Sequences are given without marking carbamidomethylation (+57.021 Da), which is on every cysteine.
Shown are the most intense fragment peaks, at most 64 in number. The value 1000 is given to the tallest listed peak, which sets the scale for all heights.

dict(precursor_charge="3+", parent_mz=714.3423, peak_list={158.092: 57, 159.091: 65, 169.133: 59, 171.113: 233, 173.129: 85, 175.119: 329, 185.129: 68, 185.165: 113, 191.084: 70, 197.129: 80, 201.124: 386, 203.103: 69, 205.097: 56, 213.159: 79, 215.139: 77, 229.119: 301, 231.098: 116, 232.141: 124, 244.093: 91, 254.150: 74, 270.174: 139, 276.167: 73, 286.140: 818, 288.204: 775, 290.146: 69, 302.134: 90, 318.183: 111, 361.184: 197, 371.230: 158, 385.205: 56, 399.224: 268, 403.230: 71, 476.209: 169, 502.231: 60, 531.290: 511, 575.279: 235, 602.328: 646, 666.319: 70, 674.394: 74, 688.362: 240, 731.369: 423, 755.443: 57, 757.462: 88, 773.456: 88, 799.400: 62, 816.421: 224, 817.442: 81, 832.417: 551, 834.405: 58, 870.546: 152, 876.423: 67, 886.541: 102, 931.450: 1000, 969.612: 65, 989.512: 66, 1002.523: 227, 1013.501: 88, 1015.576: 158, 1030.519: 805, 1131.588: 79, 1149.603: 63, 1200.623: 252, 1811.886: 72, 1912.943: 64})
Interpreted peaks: 175.12 = y1 +R; 288.20 = y2 +L; 403.23 = y3 +D; 531.29 = y5 +GA; 602.33 = y6 +A; 731.37 = y7 +E; 832.42 = y8 +T; 1002.52 = y10 +GL; 1149.60 = y11 +F; 171.11 = b2 +GL; 318.18 = b3 +F; 158.09 = y1-17; 1131.59 = y11-18; 244.09 = internal ADG; 302.13 = internal TEA
Peptide: GLFSENADGTFGLTEAGADLR
Estimated confidence: confident, 99%
Modified residues: none
Precursor error: -1.0 ppm
Share of listed intensity explained: 35%
Bonds covered: 11 of 20
Protein: Multifunctional cyclase-dehydratase-3-O-methyl transferase TcmN (tcmN2, A0ABY3Z1Q4)
Protein positions: 78-98
Neutral mass: 2140.005 Da

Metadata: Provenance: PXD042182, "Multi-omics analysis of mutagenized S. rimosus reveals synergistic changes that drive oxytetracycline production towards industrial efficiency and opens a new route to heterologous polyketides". The sample analysed here came from Streptomyces rimosus subsp. rimosus. Conditions of this sample: material: cells. The protease here was trypsin. Source instrument: Q Exactive HF. Where isotope peaks gave a fragment's charge, it was converted to its singly charged m/z.